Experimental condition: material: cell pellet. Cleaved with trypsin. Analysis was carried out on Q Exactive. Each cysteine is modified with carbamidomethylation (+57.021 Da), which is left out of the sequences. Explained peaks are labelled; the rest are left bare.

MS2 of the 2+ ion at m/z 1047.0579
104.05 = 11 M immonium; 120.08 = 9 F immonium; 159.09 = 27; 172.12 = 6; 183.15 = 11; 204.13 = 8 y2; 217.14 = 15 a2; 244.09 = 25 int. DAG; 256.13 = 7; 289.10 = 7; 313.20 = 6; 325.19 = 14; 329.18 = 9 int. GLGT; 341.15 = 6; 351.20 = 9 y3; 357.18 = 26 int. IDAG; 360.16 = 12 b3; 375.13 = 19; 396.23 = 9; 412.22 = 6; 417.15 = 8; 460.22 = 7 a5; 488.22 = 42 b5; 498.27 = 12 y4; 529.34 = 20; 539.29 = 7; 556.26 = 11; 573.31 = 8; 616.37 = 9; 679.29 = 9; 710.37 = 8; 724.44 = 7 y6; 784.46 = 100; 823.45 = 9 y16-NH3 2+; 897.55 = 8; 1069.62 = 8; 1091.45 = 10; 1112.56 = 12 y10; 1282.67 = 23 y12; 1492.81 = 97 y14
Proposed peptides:
  MIDAGIPIGLGTDDLLFFGK	90%
Modified residues: none
Calculated monoisotopic mass: 2092.0915 Da
Explained intensity: 51%
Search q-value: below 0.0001